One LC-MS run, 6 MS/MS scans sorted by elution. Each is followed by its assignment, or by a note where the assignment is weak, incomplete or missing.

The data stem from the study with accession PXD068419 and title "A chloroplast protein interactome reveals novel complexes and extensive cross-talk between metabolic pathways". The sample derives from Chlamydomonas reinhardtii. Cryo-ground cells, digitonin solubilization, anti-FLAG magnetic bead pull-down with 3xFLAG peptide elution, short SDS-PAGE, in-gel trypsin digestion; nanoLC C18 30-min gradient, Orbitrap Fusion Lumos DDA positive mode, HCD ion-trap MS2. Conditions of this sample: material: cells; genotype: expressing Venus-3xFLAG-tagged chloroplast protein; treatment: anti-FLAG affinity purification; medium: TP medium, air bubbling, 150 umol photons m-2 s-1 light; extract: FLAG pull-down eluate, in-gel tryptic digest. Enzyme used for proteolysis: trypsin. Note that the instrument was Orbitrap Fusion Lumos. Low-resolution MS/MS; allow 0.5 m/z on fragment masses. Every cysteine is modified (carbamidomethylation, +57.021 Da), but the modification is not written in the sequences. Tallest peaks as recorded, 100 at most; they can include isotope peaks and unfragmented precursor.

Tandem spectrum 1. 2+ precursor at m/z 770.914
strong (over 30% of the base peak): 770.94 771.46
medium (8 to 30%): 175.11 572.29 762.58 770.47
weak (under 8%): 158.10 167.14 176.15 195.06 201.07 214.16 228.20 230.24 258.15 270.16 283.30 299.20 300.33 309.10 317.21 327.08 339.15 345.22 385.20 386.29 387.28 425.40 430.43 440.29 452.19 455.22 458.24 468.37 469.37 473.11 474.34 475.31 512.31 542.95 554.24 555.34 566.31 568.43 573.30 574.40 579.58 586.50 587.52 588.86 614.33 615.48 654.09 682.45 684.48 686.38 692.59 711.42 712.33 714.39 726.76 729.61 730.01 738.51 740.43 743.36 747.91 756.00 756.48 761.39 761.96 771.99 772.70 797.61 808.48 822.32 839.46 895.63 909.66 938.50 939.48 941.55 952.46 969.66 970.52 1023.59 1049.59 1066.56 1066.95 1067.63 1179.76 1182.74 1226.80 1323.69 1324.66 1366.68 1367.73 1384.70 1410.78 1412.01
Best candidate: no confident match

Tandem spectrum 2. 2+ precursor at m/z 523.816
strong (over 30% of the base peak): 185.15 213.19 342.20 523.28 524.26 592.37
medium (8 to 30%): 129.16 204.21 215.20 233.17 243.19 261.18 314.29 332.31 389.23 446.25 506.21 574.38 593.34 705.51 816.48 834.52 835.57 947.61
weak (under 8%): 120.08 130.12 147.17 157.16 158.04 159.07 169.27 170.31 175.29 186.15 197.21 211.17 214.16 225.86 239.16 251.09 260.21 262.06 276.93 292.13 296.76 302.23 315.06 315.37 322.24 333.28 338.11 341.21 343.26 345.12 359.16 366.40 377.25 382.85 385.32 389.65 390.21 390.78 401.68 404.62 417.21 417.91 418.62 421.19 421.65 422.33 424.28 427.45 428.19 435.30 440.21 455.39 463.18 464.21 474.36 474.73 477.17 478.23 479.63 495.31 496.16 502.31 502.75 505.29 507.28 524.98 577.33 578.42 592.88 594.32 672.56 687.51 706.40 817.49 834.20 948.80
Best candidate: VIEAVQIFK
ID confidence: tentative, 45%
Ion assignments: immonium F (120.08), y1-H2O+ (129.16), y1+ (147.17), a2+ (185.15), b2+ (213.19), a3+ (314.29), b3+ (342.20), y3-H2O+ (389.23), y6+ (705.51), y6+ 13C (706.40), y7-H2O+ (816.48), y7+ (834.52), y7+ 13C (835.57), y8+ (947.61), y8+ 13C (948.80)

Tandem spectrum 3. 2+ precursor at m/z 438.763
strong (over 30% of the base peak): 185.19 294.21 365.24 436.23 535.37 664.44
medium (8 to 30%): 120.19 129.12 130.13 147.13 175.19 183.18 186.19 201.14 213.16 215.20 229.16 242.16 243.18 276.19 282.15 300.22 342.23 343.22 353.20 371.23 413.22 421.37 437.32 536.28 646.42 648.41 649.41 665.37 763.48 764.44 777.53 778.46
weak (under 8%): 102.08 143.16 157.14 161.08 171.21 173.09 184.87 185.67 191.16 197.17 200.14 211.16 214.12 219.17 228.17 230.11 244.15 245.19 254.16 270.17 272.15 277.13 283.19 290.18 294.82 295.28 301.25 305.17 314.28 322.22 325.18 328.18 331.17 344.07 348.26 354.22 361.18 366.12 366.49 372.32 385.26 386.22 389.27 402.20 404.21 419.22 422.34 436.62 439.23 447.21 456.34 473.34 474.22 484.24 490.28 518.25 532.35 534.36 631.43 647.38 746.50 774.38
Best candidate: VLEVAAFK
ID confidence: firm, 99%
Intensity explained: 50%; Source protein: Uncharacterized protein (CHLRE_12g509750v5, A8IKI9)
Ion assignments: immonium F (120.19), y1-H2O+ (129.12), y1+ (147.13), a2+ (185.19), b2+ (213.16), y2-H2O+ (276.19), y2+ (294.21), a3+ (314.28), b3+ (342.23), y3-NH3+ (348.26), y3+ (365.24), y3+ 13C (366.12), y4-NH3+ (419.22), y4+ (436.23), y5+ (535.37), y5+ 13C (536.28), y6-H2O+ (646.42), y6+ (664.44), y6+ 13C (665.37), y7+ (777.53), y7+ 13C (778.46)

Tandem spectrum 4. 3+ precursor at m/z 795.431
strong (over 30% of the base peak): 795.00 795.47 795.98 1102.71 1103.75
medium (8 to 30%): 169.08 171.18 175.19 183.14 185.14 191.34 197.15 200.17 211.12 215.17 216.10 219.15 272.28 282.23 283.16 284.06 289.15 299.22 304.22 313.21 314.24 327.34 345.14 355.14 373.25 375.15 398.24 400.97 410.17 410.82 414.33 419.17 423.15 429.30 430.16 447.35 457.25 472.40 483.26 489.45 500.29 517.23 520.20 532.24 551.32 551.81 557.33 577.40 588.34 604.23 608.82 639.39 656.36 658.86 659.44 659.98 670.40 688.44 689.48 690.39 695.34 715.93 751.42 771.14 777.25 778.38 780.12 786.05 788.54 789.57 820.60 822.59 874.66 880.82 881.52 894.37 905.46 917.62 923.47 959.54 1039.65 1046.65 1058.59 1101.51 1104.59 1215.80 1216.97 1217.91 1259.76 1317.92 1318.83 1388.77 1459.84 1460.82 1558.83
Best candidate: no reliable match

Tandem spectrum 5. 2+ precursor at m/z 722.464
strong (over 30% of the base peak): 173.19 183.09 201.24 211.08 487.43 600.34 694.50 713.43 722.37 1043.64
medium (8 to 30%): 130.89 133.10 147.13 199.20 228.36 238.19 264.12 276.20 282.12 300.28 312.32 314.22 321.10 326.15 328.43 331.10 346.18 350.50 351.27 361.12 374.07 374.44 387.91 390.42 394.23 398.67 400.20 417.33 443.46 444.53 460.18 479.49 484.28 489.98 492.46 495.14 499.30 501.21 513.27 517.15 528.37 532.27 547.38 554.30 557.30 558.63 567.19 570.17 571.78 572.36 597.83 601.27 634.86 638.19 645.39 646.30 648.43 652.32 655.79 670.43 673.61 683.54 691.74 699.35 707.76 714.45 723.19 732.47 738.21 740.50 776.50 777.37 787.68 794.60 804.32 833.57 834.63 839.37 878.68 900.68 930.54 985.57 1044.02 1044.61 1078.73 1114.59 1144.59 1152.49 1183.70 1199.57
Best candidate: SLVTPLYLLILAK
ID confidence: good, 90%
Intensity explained: 24%; Source protein: DNA-directed RNA polymerase subunit (rpoC1, A0A218N8D6)
Ion assignments: y1+ (147.13), a2+ (173.19), b2-H2O+ (183.09), b2+ (201.24), b3-H2O+ (282.12), b3+ (300.28), y3+ (331.10), y5+ (557.30), y6+ (670.43), precursor-H2O++ (713.43), y7+ (833.57), y7+ 13C (834.63), y9+ (1043.64), y10+ (1144.59)

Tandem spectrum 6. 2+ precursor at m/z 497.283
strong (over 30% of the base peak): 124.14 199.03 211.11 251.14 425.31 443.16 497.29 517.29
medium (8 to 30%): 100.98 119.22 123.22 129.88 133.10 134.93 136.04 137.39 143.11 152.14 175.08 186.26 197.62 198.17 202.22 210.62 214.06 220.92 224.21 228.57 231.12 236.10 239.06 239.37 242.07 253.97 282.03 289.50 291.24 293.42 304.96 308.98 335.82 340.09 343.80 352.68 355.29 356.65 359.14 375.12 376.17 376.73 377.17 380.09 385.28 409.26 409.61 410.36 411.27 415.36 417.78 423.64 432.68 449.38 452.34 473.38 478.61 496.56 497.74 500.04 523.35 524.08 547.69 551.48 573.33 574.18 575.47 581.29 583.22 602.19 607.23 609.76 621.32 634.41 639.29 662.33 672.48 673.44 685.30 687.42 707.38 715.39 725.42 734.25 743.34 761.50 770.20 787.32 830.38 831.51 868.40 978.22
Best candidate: no reliable match